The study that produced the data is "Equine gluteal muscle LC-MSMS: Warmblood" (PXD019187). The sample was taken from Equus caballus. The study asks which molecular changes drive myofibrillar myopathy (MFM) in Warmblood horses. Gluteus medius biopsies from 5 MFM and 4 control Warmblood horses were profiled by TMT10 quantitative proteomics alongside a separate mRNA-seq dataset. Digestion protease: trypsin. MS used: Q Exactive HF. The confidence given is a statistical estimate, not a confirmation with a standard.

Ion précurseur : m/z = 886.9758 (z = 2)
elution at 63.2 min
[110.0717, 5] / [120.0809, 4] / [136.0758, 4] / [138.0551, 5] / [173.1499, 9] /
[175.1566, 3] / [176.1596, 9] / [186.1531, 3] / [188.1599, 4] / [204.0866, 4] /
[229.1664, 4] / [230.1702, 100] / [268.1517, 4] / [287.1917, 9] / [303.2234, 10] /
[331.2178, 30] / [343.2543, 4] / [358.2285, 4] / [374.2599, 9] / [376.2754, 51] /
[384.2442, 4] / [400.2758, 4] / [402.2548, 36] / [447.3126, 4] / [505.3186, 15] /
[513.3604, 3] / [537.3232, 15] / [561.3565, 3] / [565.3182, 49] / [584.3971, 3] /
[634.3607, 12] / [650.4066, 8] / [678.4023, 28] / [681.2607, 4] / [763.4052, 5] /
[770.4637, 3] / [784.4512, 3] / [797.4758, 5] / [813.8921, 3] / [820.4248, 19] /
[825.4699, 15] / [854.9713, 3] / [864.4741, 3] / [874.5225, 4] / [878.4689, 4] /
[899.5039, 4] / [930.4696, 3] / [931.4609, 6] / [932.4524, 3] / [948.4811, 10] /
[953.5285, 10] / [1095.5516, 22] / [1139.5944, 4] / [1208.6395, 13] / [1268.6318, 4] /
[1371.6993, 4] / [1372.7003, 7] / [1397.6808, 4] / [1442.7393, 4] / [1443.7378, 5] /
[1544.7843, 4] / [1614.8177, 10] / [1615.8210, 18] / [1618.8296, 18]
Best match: [TMT6plex]-TAYLFQGEEEK[TMT6plex] - 0.99
PTMs: a TMT 6/10/11-plex tag on the N-terminus and a TMT 6/10/11-plex tag on K11 | Chemical formula: C75[13C]8H127N15[15N]2O25 | Calculated monoisotopic mass: 1771.9398 Da | Precursor error: -1.6 ppm | Backbone bonds with an ion: 10 of 10 | Protein's organism: Equus caballus
Marked peaks:
[110.0717, 5] [n/a] / [120.0809, 4] [imm(F)] / [136.0758, 4] [imm(Y)] / [138.0551, 5] [n/a] / [173.1499, 9] [n/a] /
[175.1566, 3] [n/a] / [176.1596, 9] [n/a] / [186.1531, 3] [n/a] / [188.1599, 4] [n/a] / [204.0866, 4] [n/a] /
[229.1664, 4] [n/a] / [230.1702, 100] [tag ion] / [268.1517, 4] [n/a] / [287.1917, 9] [n/a] / [303.2234, 10] [a(1)+] /
[331.2178, 30] [b(1)+] / [343.2543, 4] [n/a] / [358.2285, 4] [n/a] / [374.2599, 9] [a(2)+] / [376.2754, 51] [y(1)+] /
[384.2442, 4] [b(2)-H2O+] / [400.2758, 4] [n/a] / [402.2548, 36] [b(2)+] / [447.3126, 4] [n/a] / [505.3186, 15] [y(2)+] /
[513.3604, 3] [n/a] / [537.3232, 15] [a(3)+] / [561.3565, 3] [n/a] / [565.3182, 49] [b(3)+] / [584.3971, 3] [n/a] /
[634.3607, 12] [y(3)+] / [650.4066, 8] [a(4)+] / [678.4023, 28] [b(4)+] / [681.2607, 4] [n/a] / [763.4052, 5] [y(4)+] /
[770.4637, 3] [n/a] / [784.4512, 3] [n/a] / [797.4758, 5] [a(5)+] / [813.8921, 3] [n/a] / [820.4248, 19] [y(5)+] /
[825.4699, 15] [b(5)+] / [854.9713, 3] [n/a] / [864.4741, 3] [n/a] / [874.5225, 4] [n/a] / [878.4689, 4] [prec-NH3++] /
[899.5039, 4] [n/a] / [930.4696, 3] [y(6)-H2O+] / [931.4609, 6] [y(6)-NH3+] / [932.4524, 3] [y(6)-NH3+ iso1] / [948.4811, 10] [y(6)+] /
[953.5285, 10] [b(6)+] / [1095.5516, 22] [y(7)+] / [1139.5944, 4] [b(8)+] / [1208.6395, 13] [y(8)+] / [1268.6318, 4] [b(9)+] /
[1371.6993, 4] [y(9)+] / [1372.7003, 7] [n/a] / [1397.6808, 4] [b(10)+] / [1442.7393, 4] [y(10)+] / [1443.7378, 5] [y(10)+ iso1] /
[1544.7843, 4] [n/a] / [1614.8177, 10] [n/a] / [1615.8210, 18] [n/a] / [1618.8296, 18] [n/a]